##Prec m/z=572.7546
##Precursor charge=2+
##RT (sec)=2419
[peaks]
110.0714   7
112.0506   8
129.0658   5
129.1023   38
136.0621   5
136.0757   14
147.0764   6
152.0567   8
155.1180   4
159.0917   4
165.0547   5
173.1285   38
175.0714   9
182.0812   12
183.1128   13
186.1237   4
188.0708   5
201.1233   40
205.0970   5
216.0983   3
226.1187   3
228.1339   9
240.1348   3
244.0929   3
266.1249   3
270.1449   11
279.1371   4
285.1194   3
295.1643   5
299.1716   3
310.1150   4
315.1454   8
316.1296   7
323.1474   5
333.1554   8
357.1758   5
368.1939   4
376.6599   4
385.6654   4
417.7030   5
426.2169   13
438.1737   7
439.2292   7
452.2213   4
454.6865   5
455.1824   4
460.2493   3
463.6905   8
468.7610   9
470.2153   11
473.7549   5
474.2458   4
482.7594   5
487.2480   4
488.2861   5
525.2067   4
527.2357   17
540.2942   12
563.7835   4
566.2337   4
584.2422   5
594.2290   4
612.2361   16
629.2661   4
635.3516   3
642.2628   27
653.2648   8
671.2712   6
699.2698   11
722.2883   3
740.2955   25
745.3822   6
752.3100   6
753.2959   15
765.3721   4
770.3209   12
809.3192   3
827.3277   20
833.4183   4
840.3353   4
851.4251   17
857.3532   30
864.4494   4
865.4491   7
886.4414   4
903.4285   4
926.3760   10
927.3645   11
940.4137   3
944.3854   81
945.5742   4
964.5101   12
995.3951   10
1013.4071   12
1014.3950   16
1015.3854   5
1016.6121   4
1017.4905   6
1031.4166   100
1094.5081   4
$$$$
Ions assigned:
y1 +W	205.0970
y2 +Q	333.1554
y3 +H	470.2153
y4 +G	527.2357
y5 +D	642.2628
y6 +Q	770.3209
y6^2	385.6654
y7 +S	857.3532
y8 +S	944.3854
y9 +S	1031.4166
b2 +IS	201.1233
b9	940.4137
y2-H2O	315.1454
y2-NH3	316.1296
y6-H2O	752.3100
y6-NH3	753.2959
y6-H2O^2	376.6599
y8-H2O	926.3760
y8-NH3	927.3645
y8-H2O^2	463.6905
y9-H2O	1013.4071
y9-NH3	1014.3950
b2-H2O	183.1128
b3-H2O	270.1449
b4-H2O	357.1758
a2	173.1285
int(SS-CO)	147.0764
int(SS)	175.0714
int(SQ)	216.0983
int(QD)	244.0929
int(HQ)	266.1249
int(DGH)	310.1150
int(GHQ)	323.1474
int(QDGH)	438.1737
immonium H	110.0714
immonium W	159.0917
Peptide: ISSSQDGHQW
Probability correct: 0.99
Lower-ranked matches: none found
Mods: none
Mass error: +0.1 ppm
Share of listed intensity explained: 55%
Bond coverage: 9 of 9
Protein: Coagulation factor VIII (F8, P00451)
Species: Homo sapiens

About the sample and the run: Derived from Homo sapiens. Experimental condition: extract: HLA-I bound peptides (immunoprecipitation). Enzyme field: none; sample not digested. The peptide ions were fragmented by HCD; the mass spectrometer was Orbitrap Fusion Lumos.